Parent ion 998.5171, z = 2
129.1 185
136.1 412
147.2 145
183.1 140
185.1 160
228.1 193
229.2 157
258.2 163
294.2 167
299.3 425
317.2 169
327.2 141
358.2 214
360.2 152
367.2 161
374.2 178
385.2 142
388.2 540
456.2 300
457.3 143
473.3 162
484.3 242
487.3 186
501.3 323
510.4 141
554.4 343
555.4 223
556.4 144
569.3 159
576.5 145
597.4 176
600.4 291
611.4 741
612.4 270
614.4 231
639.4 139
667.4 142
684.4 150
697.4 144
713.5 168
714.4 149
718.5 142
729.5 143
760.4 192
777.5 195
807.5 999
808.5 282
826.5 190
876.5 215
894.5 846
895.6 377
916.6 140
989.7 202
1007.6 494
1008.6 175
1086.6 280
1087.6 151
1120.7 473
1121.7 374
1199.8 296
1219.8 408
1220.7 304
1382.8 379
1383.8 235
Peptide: YYGGNEIIDEIELLVQK (firm, 99%)
Theoretical neutral mass: 1995.0201 Da; Precursor error: -0.2 ppm; Bond coverage: 9 of 16; Protein match: glycine hydroxymethyltransferase (A0A913WPK2); Location: 94-110; Taxon: Exaiptasia diaphana; Observed mass: 1995.020 Da; Residues the ladder does not order: G3-E6, D9-I11, V15-Q16
Annotated peaks: 129.1 = y1-H2O | 147.2 = y1 | 258.2 = y2-NH3 | 299.3 = a2 | 327.2 = b2 | 374.2 = y3 | 487.3 = y4 | 600.4 = y5 | 667.4 = b6-NH3 | 684.4 = b6 | 729.5 = y6 | 989.7 = prec-H2O++ | 1007.6 = b9-H2O | 1008.6 = b9-H2O M+1 | 1086.6 = y9 | 1087.6 = y9 M+1 | 1199.8 = y10

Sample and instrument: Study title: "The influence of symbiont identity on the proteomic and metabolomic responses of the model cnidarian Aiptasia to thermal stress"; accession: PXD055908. Sample: Exaiptasia diaphana. Recorded for this sample: material: host tissue fraction (symbionts removed). The protease here was trypsin. Run on Orbitrap Fusion Lumos, fragmented with HCD. Fragment tolerance: 0.5 m/z.